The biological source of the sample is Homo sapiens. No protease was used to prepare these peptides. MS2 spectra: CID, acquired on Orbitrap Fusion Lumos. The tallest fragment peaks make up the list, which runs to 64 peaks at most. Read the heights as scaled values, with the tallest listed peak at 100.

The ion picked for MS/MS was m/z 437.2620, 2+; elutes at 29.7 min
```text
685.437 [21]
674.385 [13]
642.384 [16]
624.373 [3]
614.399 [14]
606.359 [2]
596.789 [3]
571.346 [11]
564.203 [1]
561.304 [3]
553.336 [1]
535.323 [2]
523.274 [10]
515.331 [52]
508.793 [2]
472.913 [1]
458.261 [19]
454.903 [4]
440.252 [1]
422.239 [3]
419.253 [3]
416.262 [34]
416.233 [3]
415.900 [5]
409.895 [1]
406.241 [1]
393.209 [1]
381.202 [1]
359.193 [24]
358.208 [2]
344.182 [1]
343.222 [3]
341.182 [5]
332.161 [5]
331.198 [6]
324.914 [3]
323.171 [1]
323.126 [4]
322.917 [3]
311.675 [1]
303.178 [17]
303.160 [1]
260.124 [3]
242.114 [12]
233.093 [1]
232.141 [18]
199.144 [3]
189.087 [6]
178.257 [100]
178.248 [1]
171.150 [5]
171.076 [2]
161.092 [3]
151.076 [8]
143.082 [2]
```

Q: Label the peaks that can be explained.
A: y2 at 232.141, y3 at 303.178, y4 at 416.262, y5 at 515.331, y6 at 614.399, y7 at 685.437, y7++ at 343.222, b2 at 189.087, b3 at 260.124, b4 at 359.193, b5 at 458.261, b6 at 571.346, b7 at 642.384, b2-H2O at 171.076, b3-H2O at 242.114, b4-H2O at 341.182, b5-H2O at 440.252, b6-H2O at 553.336, b7-H2O at 624.373, a2 at 161.092, a4 at 331.198, internal VV-CO at 171.150, internal VV at 199.144

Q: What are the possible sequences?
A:
- STAVVIAGR (99%)

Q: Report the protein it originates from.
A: Antithrombin-III (SERPINC1, P01008), residues 417 to 425.

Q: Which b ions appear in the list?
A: b2, b3, b4, b5, b6 and b7.

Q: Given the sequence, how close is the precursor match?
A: From the calculated m/z, 437.2613, an error of +1.7 ppm follows.

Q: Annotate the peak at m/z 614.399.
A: You are looking at y6 at m/z 614.399, which corresponds to the last 6 residues (VVIAGR), charge 1+.